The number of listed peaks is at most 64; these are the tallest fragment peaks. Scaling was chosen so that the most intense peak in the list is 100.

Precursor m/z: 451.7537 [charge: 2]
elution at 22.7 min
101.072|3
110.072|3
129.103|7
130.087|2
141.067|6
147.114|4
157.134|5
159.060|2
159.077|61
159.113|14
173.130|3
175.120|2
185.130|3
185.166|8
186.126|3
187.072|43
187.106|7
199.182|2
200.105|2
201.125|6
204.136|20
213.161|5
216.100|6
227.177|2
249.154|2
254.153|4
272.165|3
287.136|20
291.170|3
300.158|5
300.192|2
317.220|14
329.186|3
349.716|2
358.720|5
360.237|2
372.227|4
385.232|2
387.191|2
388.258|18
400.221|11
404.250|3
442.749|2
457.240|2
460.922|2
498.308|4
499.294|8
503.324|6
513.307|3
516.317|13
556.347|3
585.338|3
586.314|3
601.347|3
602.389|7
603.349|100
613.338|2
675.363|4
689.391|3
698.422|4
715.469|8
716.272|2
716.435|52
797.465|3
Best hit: DALSQALGK
Conf.: very high
Mods: none
Source protein: Elongation factor G (fusA, A0A4P6HNU5)
Matched peaks: 147.11 (y1), 204.14 (y2), 317.22 (y3), 388.26 (y4), 516.32 (y5), 603.35 (y6), 716.44 (y7), 358.72 (y7^2+), 187.07 (b2), 300.16 (b3), 387.19 (b4), 129.10 (y1-H2O), 130.09 (y1-NH3), 186.13 (y2-H2O), 187.11 (y2-NH3), 300.19 (y3-NH3), 499.29 (y5-NH3), 585.34 (y6-H2O), 698.42 (y7-H2O), 349.72 (y7-H2O^2+), 385.23 (y8-H2O^2+), 159.08 (a2), 272.17 (a3), 442.75 (p-H2O^2+), 157.13 (internal-AL-CO), 173.13 (internal-LS-CO), 185.13 (internal-AL), 200.11 (internal-QA), 201.13 (internal-LS), 216.10 (internal-SQ), 287.14 (internal-SQA), 329.19 (internal-LSQ), 400.22 (internal-ALSQ), 101.07 (Q immonium)

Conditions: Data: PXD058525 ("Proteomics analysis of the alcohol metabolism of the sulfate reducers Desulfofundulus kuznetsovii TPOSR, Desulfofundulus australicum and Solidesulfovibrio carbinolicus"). The protease used was trypsin. Acquisition: HCD on Orbitrap Exploris 480.